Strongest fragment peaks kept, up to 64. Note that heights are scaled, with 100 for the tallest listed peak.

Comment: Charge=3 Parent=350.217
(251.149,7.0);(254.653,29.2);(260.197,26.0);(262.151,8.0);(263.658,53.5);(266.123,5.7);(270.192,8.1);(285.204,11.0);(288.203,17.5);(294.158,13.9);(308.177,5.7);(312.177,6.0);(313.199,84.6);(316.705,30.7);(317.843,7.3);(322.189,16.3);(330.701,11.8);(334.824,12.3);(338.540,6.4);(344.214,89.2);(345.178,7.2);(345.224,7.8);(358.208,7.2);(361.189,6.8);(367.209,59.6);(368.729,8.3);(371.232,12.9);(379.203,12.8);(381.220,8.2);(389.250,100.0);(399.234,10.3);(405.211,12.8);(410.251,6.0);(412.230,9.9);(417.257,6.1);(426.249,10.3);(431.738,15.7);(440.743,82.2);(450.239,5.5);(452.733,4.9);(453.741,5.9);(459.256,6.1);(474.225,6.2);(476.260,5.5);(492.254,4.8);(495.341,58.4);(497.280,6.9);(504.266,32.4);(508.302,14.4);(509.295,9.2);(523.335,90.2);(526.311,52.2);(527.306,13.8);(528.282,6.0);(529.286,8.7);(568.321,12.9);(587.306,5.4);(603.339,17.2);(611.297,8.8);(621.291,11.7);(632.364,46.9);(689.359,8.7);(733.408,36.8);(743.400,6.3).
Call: GRVPLHTLR
Confidence: 0.95
Alternative assignments: none
PTMs: none
Matched intensity: 50%
Bond coverage: 5 of 8
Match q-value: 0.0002
Protein's organism: Myxococcus xanthus
Measured neutral mass: 1047.629 Da
Specificity: one end was not made by the enzyme
Order not shown by the fragments: G1-V3, L8-R9
Annotated peaks: internal-LH = 251.149; y4-H2O++ = 254.653; y4++ = 263.658; y2-H2O = 270.192; a3 = 285.204; y2 = 288.203; b3 = 313.199; b6-NH3++ = 322.189; b6++ = 330.701; p-H2O+++ = 344.214; y6++ = 368.729; b7++ = 381.220; y3 = 389.250; b4 = 410.251; a5 = 495.341; y4-H2O = 508.302; b5 = 523.335; y4 = 526.311

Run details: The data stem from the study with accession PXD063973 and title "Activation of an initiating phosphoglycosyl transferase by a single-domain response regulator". Taxon: Myxococcus xanthus DK 1622. Recorded for this sample: strain: DK1622 background; material: cells. Digest: trypsin. The measurements used Orbitrap Exploris 480 as the mass spectrometer and HCD for fragmentation.